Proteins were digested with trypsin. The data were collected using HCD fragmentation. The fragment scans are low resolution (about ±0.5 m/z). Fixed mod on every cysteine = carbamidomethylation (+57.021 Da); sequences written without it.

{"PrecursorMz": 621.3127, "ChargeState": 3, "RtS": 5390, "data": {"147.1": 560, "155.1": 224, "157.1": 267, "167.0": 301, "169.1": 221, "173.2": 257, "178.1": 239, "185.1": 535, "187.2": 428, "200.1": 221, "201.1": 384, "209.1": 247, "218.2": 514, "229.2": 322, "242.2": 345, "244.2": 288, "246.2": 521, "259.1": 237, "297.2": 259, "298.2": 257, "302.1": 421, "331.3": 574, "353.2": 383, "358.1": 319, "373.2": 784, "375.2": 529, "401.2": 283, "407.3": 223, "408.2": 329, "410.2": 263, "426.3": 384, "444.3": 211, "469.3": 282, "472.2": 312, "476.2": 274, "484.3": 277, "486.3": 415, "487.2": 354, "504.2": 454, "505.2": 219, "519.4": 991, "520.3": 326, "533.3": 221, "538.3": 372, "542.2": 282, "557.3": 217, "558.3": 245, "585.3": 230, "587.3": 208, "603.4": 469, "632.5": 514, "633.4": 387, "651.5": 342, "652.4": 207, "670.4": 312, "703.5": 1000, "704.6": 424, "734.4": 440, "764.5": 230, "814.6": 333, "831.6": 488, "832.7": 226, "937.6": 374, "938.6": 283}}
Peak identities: y1 = 147.1 | y3 = 331.3 | y5 = 519.4 | y6 = 632.5 | y7 = 703.5 | y8 = 831.6 | b2 = 246.2 | b3 = 375.2 | b4 = 504.2 | b5 = 603.4 | b6 = 734.4 | y4-H2O = 444.3 | b5-H2O = 585.3 | a4 = 476.2 | y2 or a2 = 218.2 | y5 isotope = 520.3 | y7 isotope = 704.6 | y8 isotope = 832.7
ID: MNEEVMPSIQALGMLAK
Reliability: 99%
Elemental formula: C79H136N20O25S3
Calculated mass: 1860.9148 Da
Mass error: +0.8 ppm
Bond coverage: 11 of 16